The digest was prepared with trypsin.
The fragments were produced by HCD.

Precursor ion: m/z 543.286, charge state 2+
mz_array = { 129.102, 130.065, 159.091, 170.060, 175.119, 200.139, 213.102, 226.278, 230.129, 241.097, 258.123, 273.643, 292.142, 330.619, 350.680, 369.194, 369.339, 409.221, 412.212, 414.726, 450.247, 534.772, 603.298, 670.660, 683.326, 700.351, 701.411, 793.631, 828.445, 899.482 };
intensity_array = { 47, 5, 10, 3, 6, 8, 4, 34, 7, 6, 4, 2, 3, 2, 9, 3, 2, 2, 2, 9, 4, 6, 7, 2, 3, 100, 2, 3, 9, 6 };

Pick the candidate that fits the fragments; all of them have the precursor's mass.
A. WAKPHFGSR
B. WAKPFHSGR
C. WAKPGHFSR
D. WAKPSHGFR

Which one? C, WAKPGHFSR.

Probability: 0.99
Matched peaks: Imm-W (159.09) | y1 (175.12) | int(AK) (200.14) | a2 (230.13) | b2 (258.12) | y4^2+ (273.64) | int(PGH) (292.14) | y6^2+ (350.68) | b3-17 (369.19) | y3 (409.22) | y7^2+ (414.73) | y8^2+ (450.25) | parent-17^2+ (534.77) | y5 (603.30) | y6-17 (683.33) | y6 (700.35) | y7 (828.45) | y8 (899.48)